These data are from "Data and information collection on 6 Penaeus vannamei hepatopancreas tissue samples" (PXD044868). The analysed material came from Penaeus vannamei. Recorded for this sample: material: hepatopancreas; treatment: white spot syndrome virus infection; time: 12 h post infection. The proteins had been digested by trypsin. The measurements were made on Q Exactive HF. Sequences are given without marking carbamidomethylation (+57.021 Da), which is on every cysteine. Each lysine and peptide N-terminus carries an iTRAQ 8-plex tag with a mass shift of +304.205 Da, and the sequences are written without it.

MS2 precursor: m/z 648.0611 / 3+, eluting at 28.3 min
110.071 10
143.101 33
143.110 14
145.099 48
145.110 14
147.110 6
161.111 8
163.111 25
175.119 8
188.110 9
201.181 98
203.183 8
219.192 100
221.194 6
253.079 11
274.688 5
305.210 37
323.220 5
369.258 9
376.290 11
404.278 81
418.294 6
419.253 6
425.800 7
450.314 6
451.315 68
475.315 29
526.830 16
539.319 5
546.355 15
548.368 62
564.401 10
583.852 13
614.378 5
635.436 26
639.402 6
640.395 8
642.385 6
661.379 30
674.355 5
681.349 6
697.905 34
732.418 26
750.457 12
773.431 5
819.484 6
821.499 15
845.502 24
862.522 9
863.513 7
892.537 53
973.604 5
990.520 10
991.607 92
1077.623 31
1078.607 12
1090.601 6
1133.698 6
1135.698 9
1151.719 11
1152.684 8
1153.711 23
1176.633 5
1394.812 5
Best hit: KISDNLDPK
Probability: 0.99
Next best: -
PTMs: only the fixed ones; Chemical formula: C65[13C]21H148N21[15N]3O25; Error: -2.5 ppm; Bond coverage: 7 of 8; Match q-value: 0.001; Protein match: long-chain-fatty-acid--CoA ligase (C7M84_008996, A0A3R7PP12); Species: Penaeus vannamei; Neutral mass: 1941.161 Da; Order not shown by the fragments: S3-D4
Ion assignments: 451.32: y1 +K; 548.37: y2 +P; 274.69: y2++; 369.26: b1++ +K; 425.80: b2++ +I; 526.83: b4++ +SD; 583.85: b5++ +N; 640.40: b6++ +L; 1394.81: b7 +D; 697.91: b7++; 642.39: precursor-NH3+++; 305.21: intact tag